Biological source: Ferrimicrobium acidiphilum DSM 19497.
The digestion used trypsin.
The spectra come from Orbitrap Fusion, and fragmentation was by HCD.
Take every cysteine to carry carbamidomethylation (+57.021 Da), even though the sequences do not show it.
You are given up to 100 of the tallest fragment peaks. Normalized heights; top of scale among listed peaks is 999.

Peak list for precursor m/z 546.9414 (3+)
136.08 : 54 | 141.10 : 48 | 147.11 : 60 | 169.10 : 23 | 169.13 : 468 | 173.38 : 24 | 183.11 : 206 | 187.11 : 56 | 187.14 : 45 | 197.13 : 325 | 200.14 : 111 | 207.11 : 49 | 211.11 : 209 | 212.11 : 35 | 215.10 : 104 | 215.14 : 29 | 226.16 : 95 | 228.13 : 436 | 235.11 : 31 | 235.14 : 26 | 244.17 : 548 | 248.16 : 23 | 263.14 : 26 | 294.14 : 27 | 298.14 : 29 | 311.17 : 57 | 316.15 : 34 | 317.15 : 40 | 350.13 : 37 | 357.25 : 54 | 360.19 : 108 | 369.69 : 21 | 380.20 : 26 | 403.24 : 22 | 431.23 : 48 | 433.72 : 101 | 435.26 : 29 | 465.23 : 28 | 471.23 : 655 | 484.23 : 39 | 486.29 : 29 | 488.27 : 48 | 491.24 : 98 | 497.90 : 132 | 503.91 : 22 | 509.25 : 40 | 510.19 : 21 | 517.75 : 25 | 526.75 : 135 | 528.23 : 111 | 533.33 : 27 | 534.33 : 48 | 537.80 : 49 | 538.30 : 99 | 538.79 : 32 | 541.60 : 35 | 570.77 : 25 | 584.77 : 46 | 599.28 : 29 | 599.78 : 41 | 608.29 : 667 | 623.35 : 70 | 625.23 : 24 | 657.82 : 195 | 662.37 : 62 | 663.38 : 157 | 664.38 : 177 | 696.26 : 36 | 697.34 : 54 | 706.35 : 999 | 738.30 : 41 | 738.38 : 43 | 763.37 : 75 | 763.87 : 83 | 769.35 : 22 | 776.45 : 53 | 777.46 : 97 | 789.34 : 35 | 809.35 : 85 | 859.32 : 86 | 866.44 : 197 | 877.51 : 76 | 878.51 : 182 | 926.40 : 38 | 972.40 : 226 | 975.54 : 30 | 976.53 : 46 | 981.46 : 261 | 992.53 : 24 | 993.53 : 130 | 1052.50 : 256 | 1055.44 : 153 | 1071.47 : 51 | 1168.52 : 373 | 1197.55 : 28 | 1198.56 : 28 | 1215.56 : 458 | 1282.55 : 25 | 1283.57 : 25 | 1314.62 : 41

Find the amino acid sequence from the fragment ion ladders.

The precursor m/z of 546.9414 at charge 3+ translates to a neutral mass of 1637.802 Da.

From the C-terminus, the y series, with water plus one proton (19.018) as its origin:
y1 147.11: +128.09 = K
y2 244.17: +97.06 = P
y3 357.25: +113.08 = L/I
y4 486.29: +129.04 = E
y5 623.35: +137.06 = H
y6 738.38: +115.03 = D
y? 866.44: +128.06 = a gap (could be Q, or A + G, in either order)
y? 981.46: +115.02 = D
y? 1052.50: +71.04 = A
y? 1215.56: +163.06 = Y
y? 1314.62: +99.06 = V
Intact peptide (MH+) less the final y ion: 324.19 = an unassigned stretch

Reading, N- to C-terminus: {324.19}VYAD{128.06}DHELPK (unresolved stretches are given as masses). Any L could be I.

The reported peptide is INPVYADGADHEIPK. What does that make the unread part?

324.19 = INP (calculated 324.180)
128.06 = GA (calculated 128.059)
Whole peptide: calculated 1637.805 Da, measured 1637.802.

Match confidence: 99%
Marked peaks: {"706.35": "y13++", "608.29": "y11++", "471.23": "y13+++", "244.17": "y2+", "169.13": "PV-CO internal", "1215.56": "y11+", "228.13": "b2+", "197.13": "PV internal", "981.46": "y9+", "1052.50": "y10+", "211.11": "b2-NH3+", "866.44": "y8+", "657.82": "y12++", "526.75": "y10++", "200.14": "a2+", "360.19": "PVY internal", "433.72": "y8++", "491.24": "y9++", "226.16": "y2-H2O+", "763.87": "y14++ isotope", "763.37": "y14++", "623.35": "y5+", "147.11": "y1+", "311.17": "NPV internal", "697.34": "y13-H2O++", "136.08": "immonium Y", "357.25": "y3+", "207.11": "YA-CO internal", "431.23": "PVYA internal", "738.38": "y6+", "1314.62": "y12+", "599.78": "y11-NH3++", "509.25": "y14+++", "350.13": "YAD internal", "235.11": "YA internal", "599.28": "y11-H2O++", "486.29": "y4+", "1198.56": "y11-H2O+ isotope", "1197.55": "y11-H2O+", "380.20": "HEI internal", "263.14": "VY internal", "235.14": "VY-CO internal", "517.75": "y10-H2O++", "369.69": "y6++"}